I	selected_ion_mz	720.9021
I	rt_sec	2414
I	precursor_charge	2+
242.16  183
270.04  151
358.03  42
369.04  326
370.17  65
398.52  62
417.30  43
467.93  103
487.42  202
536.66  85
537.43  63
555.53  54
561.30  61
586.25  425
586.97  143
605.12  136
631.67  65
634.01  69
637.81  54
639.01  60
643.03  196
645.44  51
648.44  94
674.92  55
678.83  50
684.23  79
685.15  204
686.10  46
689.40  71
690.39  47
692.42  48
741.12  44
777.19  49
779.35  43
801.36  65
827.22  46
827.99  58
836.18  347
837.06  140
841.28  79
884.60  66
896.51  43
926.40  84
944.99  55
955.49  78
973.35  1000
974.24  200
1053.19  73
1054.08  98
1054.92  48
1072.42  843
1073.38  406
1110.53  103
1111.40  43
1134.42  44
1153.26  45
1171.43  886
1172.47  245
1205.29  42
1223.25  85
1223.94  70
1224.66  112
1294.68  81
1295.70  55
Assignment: [Carbamidomethyl]-VLVVHDGFEGLAK, probability 80%
Observed mass: 1439.790 Da
Interpreted peaks: y9 (973.35) | y11 (1171.43) | y10 (1072.42) | y11^2 (586.25) | y10+i (1073.38) | y8 (836.18) | b3 (369.04) | y11+i (1172.47) | y9^2 (487.42) | y9+i (974.24) | y12^2 (643.03) | a2 (242.16) | b2 (270.04) | b5-H2O (586.97) | y8+i (837.06) | b5 (605.12) | b4 (467.93) | b10 (1110.53) | y10^2 (536.66) | b11 (1223.25) | b12 (1294.68) | b9 (1053.19) | b12+i (1295.70) | b7 (777.19) | b10+i (1111.40)

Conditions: Sample origin: Mus musculus. Sample details: material: heart ventricle lysate. Digestion was done with trypsin. Instrument used: LTQ Orbitrap Discovery. Fragmentation used: CID. Expect fragment mass errors of up to 0.5 m/z.